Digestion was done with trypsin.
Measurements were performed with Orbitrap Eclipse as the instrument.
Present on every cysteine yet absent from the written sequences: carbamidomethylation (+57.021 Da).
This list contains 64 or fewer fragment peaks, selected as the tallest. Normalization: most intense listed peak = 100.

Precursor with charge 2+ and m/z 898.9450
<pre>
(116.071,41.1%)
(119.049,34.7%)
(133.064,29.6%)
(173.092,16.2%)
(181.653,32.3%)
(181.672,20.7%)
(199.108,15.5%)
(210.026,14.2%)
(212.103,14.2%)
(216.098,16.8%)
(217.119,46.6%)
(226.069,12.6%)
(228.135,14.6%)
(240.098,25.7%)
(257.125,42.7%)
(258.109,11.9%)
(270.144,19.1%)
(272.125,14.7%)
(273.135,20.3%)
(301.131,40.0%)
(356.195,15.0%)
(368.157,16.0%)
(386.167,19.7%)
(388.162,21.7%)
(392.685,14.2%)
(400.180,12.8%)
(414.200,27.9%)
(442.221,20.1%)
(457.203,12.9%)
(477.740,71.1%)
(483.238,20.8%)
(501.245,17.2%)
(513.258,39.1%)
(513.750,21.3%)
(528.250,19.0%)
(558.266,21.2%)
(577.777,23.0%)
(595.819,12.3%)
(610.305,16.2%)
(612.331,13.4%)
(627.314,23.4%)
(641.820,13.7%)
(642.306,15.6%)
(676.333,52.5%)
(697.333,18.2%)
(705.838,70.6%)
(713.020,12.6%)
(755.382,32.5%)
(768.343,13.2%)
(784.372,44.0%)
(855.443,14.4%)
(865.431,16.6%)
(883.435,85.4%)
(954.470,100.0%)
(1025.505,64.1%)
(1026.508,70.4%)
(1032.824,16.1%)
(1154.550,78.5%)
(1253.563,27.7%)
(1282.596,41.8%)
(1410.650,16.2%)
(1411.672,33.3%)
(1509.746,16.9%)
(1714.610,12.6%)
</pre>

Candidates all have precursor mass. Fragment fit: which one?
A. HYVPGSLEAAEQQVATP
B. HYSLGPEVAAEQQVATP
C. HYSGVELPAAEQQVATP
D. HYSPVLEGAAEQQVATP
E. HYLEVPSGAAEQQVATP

B. Totals of matched b and y ions: 16 for A, 20 for B, 17 for C, 17 for D and 16 for E.

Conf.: confident, 99%
Fragment matches:
116.07 y1
173.09 int. AT
199.11 y2-18
217.12 y2
228.14 int. QV
240.10 int. EQ-18
257.13 int. QQ
258.11 int. EQ
270.14 y3-18
272.13 int. AAE
273.14 a2
301.13 b2
356.20 int. QQV
368.16 int. EQQ-18
386.17 int. EQQ
388.16 b3
442.22 b8^2+
457.20 int. AEQQ
477.74 b9^2+
483.24 b4-18
501.25 b4
513.26 b10^2+
558.27 b5
577.78 b11^2+
697.33 b13-17^2+
705.84 b13^2+
755.38 b14^2+
784.37 b7
855.44 a8
865.43 b8-18
883.44 b8
954.47 b9
1025.51 b10
1026.51 b10 isotope
1154.55 b11
1282.60 b12
1410.65 b13
1509.75 b14